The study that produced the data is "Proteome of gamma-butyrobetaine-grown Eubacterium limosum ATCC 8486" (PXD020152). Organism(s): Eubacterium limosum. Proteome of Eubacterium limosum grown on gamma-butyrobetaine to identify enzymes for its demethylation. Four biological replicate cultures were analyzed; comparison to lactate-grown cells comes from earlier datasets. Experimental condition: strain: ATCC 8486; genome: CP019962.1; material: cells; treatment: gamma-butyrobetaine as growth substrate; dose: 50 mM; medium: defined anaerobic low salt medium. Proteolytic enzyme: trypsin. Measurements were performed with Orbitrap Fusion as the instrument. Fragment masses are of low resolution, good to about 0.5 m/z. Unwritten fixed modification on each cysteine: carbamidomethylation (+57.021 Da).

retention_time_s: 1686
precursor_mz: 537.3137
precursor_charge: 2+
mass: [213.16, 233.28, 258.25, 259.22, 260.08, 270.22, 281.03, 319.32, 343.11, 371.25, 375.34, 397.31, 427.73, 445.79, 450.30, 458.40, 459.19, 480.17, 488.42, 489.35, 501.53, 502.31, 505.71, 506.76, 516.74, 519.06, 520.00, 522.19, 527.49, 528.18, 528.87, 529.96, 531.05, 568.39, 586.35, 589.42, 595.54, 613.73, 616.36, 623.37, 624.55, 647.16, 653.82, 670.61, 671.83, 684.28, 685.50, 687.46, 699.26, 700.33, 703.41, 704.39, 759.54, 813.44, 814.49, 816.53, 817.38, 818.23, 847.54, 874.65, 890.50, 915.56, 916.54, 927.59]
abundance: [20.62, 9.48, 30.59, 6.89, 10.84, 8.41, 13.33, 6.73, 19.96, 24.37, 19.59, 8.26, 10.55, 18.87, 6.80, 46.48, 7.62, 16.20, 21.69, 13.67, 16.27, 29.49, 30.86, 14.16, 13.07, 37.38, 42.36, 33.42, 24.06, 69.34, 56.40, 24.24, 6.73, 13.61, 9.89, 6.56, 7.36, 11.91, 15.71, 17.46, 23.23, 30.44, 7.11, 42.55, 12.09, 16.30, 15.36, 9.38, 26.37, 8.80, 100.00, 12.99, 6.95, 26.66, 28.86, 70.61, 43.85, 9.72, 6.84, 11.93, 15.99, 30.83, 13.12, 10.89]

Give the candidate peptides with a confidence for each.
{"SAVLSQIDLK": "99%"}

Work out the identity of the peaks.
y3 (375.34), y4 (488.42), y5 (616.36), y6 (703.41), y7 (816.53), y8 (915.56), b3 (258.25), b4 (371.25), b6 (586.35), b8 (814.49), b9 (927.59), b6-H2O (568.39), b5 or y8(2+) (458.40), prec-H2O(2+) (528.18), y6 13C (704.39), y7 13C (817.38), y8 13C (916.54)

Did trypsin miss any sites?
No, none.